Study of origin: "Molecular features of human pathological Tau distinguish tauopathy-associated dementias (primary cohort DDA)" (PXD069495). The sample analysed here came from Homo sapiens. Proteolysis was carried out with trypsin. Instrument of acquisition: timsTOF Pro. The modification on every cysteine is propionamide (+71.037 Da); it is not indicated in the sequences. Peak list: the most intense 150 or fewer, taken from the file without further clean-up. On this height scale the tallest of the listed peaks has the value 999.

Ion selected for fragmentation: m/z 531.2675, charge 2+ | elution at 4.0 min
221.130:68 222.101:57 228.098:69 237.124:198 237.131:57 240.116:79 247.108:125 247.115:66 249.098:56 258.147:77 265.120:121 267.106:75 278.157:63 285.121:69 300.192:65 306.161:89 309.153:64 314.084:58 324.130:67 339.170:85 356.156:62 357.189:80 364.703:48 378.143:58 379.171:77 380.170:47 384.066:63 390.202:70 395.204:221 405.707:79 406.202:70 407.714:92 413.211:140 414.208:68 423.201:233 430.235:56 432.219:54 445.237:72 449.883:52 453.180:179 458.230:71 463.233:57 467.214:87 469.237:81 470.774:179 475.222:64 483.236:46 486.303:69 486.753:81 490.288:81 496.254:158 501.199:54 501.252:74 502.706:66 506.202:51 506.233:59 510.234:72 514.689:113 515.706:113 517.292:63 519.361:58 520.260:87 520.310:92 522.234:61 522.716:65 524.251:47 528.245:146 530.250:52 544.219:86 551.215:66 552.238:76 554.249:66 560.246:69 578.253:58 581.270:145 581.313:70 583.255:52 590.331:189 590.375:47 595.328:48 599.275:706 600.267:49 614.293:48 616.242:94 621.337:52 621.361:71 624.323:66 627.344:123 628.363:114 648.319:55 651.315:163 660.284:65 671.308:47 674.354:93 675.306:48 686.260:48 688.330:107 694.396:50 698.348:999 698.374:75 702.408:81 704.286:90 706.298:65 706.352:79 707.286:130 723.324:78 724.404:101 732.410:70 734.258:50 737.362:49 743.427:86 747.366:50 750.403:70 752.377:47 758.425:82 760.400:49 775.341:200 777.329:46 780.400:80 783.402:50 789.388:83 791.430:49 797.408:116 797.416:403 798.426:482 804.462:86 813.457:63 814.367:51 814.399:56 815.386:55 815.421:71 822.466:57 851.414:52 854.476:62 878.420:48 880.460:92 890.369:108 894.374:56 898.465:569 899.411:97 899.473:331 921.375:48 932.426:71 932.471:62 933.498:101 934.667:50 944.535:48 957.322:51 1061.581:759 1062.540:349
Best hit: YTVVADHEK [almost certain]
Molecular formula: C47H72N12O16
Theoretical neutral mass: 1060.5189 Da
Protein's organism: Homo sapiens
Interpreted peaks:
m/z 237.124: a(2)
m/z 247.108: b(2)-H2O
m/z 258.147: y(2)-H2O
m/z 265.120: b(2)
m/z 300.192: internal TVV
m/z 324.130: internal ADH
m/z 390.202: y(7)-H2O^2+
m/z 395.204: y(3)-H2O
m/z 413.211: y(3)
m/z 423.201: internal VADH
m/z 445.237: b(4)-H2O
m/z 510.234: y(4)-H2O
m/z 528.245: y(4)
m/z 581.270: y(5)-H2O
m/z 599.275: y(5)
m/z 698.348: y(6)
m/z 780.400: y(7)-NH3
m/z 797.416: y(7)
m/z 880.460: y(8)-H2O
m/z 898.465: y(8)
m/z 899.473: y(8) isotope